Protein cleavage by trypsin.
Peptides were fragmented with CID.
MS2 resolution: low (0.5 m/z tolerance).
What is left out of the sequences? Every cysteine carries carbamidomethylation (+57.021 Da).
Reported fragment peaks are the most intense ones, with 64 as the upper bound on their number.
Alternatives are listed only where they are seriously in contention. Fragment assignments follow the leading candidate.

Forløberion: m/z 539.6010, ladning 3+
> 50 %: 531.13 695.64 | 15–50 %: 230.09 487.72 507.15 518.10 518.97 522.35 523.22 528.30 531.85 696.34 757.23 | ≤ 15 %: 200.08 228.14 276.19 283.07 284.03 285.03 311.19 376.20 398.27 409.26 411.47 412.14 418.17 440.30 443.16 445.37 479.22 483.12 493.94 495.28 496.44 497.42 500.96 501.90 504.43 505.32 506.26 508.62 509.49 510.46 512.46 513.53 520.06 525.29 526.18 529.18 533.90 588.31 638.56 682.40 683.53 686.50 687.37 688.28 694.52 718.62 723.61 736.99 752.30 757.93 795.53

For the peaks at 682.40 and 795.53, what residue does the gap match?
A difference of 113.13 is observed; it matches leucine or isoleucine (L/I), residue mass 113.08.

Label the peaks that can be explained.
276.19 y2 +EK | 682.40 y5 +YDQ | 795.53 y6 +L | 398.27 y6++ | 695.64 y11++ | 228.14 b2 +NI | 443.16 b4 +NT | 518.97 y4 or y8++

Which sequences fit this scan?
NINTHLELYDQEK, probable

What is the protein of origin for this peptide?
Chromosome partition protein Smc (smc, P51834), residues 744 to 756.

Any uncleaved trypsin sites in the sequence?
None were missed.

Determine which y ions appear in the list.
y2, y5, y6 and y11.